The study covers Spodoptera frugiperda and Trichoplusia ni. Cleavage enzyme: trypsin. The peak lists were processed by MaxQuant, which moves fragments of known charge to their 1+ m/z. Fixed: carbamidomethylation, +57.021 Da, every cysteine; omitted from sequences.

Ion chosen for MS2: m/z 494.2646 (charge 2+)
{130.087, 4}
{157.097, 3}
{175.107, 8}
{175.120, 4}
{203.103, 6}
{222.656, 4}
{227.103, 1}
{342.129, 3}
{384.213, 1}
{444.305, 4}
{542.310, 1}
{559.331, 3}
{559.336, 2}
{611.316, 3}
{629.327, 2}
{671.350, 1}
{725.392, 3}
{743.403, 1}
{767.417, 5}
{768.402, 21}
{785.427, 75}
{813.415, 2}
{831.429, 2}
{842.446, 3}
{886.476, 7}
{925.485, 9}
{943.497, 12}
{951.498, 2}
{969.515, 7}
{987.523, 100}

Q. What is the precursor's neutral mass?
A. M = (m/z − 1.00728) × 2 = 986.515 Da.

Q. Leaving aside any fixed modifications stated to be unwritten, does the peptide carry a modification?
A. Negative.

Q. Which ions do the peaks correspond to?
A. y1+ (175.120), y3+ (444.305), y4+ (559.331), y6+ (785.427), y7+ (886.476), b2+ (203.103), b7+ (813.415), y4-NH3+ (542.310), y5-NH3+ (671.350), y6-H2O+ (767.417), y6-NH3+ (768.402), y6-H2O++ (384.213), a2+ (175.107), precursor+ (987.523), internal PE (227.103), internal PED (342.129), internal PEDLR (611.316)

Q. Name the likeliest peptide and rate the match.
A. TTPEDLRR (99%)

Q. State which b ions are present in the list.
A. b2 and b7.